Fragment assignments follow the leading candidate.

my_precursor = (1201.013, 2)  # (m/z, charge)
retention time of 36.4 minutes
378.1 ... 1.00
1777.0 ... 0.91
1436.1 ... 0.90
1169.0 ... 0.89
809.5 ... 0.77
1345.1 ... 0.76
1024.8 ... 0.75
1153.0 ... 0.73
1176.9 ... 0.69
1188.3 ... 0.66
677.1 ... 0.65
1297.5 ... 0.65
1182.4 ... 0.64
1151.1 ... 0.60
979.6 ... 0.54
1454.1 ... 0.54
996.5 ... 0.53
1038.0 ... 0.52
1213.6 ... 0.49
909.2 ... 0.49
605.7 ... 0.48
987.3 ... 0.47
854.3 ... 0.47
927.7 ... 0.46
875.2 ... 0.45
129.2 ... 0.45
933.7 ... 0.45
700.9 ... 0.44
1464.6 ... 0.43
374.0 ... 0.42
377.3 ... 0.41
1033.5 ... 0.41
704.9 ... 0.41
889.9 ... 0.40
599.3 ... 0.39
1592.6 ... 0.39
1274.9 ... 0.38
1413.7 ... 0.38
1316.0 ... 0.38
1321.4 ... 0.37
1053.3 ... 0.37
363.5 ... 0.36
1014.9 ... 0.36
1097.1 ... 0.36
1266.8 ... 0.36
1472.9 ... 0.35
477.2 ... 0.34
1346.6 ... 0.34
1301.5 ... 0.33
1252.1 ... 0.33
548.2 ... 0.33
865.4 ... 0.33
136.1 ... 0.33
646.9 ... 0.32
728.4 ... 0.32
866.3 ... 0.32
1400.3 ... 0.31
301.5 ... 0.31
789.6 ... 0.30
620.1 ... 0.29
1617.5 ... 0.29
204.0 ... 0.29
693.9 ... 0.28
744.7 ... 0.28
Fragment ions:
y2 +GK: 204.0
y4 +SS: 378.1
y5 +V: 477.2
y6 +A: 548.2
y7 +E: 677.1
y10 +ENL: 1033.5
y15: 1592.6
b7: 809.5
b9 +ED: 1053.3
b10 +E: 1182.4
b11 +D: 1297.5
y1-18: 129.2
Possible identities:
#1 SKFDSDEEDEDAENLEAVSSGK (confidence 99%)
Elemental formula: C97H149N25O46; Bond coverage: 10 of 21; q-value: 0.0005; Protein: Arginine/serine-rich protein PNISR (Pnisr, A2AJT4); Position in protein: 286-307; Taxon: Mus musculus; Residues whose order the peaks leave open: S1-E7, E8-D9, E13-L15, G21-K22

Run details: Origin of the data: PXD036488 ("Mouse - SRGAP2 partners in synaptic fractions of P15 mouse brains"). The biological source of the sample is Mus musculus. The digestion used trypsin. Acquisition details: instrument Orbitrap Fusion, fragmentation HCD. Fragments were measured at unit resolution, so match them within 0.5 m/z.